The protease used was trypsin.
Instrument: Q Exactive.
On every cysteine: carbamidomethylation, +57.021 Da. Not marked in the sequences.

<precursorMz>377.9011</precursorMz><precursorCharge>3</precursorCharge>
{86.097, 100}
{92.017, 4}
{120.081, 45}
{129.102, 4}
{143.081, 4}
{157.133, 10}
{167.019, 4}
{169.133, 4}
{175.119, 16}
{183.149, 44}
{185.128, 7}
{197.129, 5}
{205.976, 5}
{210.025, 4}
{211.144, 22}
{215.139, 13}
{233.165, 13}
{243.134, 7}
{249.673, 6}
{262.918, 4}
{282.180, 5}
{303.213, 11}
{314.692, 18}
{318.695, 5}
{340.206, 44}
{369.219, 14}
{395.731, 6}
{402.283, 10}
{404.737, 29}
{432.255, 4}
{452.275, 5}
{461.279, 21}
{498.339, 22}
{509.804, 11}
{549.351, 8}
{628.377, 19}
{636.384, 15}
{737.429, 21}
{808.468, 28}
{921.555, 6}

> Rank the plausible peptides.
LPLATSFVKR
Assignment confidence: 99%

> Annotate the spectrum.
86.097  L/I immonium
120.081  F immonium
157.133  internal LA-CO
175.119  y1
183.149  a2
185.128  internal LA
211.144  b2
282.180  internal PLA
303.213  y2
318.695  y5++
340.206  y9+++
369.219  y6++
395.731  y7-H2O++
402.283  y3
404.737  y7++
452.275  y8-H2O++
461.279  y8++
509.804  y9++
549.351  y4
636.384  y5
737.429  y6
808.468  y7
921.555  y8